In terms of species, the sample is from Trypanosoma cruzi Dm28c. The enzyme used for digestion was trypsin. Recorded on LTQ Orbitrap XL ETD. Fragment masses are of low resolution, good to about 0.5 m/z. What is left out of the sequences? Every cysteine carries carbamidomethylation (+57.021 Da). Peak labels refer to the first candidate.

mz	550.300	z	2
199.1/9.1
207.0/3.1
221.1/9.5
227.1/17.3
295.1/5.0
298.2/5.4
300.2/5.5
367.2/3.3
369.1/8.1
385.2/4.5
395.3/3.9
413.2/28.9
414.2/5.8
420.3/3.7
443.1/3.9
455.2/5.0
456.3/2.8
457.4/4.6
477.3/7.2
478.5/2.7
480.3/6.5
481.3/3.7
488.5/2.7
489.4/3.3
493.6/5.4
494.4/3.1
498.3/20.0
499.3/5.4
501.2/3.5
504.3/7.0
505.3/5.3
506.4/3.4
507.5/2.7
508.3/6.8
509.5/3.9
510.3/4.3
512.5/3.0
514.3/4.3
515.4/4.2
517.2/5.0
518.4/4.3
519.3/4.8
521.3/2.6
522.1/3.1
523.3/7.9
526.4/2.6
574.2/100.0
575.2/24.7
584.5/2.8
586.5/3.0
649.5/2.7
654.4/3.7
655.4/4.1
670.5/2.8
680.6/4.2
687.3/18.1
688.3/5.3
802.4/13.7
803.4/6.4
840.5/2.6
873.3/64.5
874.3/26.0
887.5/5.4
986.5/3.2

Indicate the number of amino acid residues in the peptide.
Length: 10 residues.

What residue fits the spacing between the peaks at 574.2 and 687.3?
Subtraction gives 113.1, which matches the residue mass of leucine or isoleucine (L/I) (113.1).

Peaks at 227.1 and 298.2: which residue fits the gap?
Gap of 71.1 observed, consistent with residue mass 71.0 for alanine (A).

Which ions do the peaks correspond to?
199.1: a2, 227.1: b2, 298.2: b3, 385.2: a4, 395.3: b4-H2O, 413.2: b4, 414.2: b4 iso1, 477.3: y4, 498.3: a5, 508.3: b5-H2O, 526.4: b5, 574.2: y5, 575.2: y5 iso1, 687.3: y6, 688.3: y6 iso1, 802.4: y7, 803.4: y7 iso1, 873.3: y8, 874.3: y8 iso1, 986.5: y9

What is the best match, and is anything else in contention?
ILADLPGMNR - 99%